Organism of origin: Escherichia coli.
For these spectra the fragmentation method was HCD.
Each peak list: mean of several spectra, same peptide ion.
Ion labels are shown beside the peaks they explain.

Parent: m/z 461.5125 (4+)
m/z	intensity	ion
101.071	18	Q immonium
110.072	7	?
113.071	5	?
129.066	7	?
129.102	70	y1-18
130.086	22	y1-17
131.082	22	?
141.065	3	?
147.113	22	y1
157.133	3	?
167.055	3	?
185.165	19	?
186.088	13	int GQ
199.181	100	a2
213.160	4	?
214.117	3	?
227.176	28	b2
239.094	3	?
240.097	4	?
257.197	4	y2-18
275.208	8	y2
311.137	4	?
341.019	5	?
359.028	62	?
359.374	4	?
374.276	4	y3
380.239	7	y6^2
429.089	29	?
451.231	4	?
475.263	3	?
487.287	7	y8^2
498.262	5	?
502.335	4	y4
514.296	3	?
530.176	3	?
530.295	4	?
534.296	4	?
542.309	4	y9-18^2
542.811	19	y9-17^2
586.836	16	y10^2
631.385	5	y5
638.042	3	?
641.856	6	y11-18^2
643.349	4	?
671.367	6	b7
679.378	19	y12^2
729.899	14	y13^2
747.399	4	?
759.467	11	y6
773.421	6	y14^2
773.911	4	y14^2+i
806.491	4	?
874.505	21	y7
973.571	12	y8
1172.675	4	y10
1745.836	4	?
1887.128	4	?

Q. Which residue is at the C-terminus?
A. Lysine, written K.

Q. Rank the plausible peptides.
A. LIASTGQAQVDKEQVKK
Probability correct: 0.99
Next best: none found

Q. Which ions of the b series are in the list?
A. b2 and b7.